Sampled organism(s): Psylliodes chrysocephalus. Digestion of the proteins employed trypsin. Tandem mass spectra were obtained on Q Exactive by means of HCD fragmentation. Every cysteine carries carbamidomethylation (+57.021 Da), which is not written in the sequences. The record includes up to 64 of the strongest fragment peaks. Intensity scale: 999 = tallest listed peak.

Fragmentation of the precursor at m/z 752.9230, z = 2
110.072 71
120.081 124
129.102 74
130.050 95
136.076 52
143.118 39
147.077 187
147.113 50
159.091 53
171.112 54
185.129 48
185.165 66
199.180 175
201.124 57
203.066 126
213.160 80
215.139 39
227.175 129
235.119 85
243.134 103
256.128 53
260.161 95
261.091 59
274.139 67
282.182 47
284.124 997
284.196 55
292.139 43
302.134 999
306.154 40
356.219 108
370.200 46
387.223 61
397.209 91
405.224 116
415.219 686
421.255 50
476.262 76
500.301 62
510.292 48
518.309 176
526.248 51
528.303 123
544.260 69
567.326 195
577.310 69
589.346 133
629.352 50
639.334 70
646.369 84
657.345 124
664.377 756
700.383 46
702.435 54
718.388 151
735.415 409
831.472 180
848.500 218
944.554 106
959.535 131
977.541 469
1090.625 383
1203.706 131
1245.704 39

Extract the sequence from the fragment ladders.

The precursor ion at m/z 752.9230 carries charge 2+, so its neutral mass is 1503.831 Da.

y series, C-terminal residue first, counted from water plus a proton (19.018):
y1 147.077: +128.059 = Q
y2 260.161: +113.084 = L/I
y(n) 567.326: +307.165 = a gap of unknown composition
y(n) 664.377: +97.051 = P
y(n) 735.415: +71.038 = A
y(n) 848.500: +113.085 = L/I
y(n) 977.541: +129.041 = E
y(n) 1090.625: +113.084 = L/I
y(n) 1203.706: +113.081 = L/I
Whole peptide (MH+) minus the last y ion: 301.13 = a gap of unknown composition

Take a proton (1.007) as the start and read the b series from the N-terminus:
b2 203.066: +202.059 = tentatively A + M, or D + S, order unknown
b3 302.134: +99.068 = V
b4 415.219: +113.085 = L/I
b5 528.303: +113.084 = L/I
b6 657.345: +129.042 = E

Putting the steps together: {202.059}VLLELAP{307.165}LQ. This is not a full sequence. L = Leu or Ile.

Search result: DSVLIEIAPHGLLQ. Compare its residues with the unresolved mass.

DS weighs 202.059, for the gap of 202.059.
HGL weighs 307.164, for the gap of 307.165.
The peptide's calculated mass is 1503.830 Da.

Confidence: 99%
Explained peaks:
147.077 y1
260.161 y2
567.326 y5
664.377 y6
735.415 y7
848.500 y8
977.541 y9
1090.625 y10
1203.706 y11
203.066 b2
302.134 b3
415.219 b4
528.303 b5
657.345 b6
130.050 y1-17
243.134 y2-17
356.219 y3-17
718.388 y7-17
831.472 y8-17
959.535 y9-18
284.124 b3-18
397.209 b4-18
510.292 b5-18
639.334 b6-18
274.139 a3
387.223 a4
629.352 a6
143.118 internal GL-28
171.112 internal GL
185.129 internal IA
185.165 internal VL-28
199.180 internal LI-28
213.160 internal VL
227.175 internal LI
235.119 internal PH
282.182 internal IAP
284.196 internal GLL
292.139 internal PHG
306.154 internal APH
405.224 internal PHGL
421.255 internal HGLL
518.309 internal PHGLL
110.072 immonium H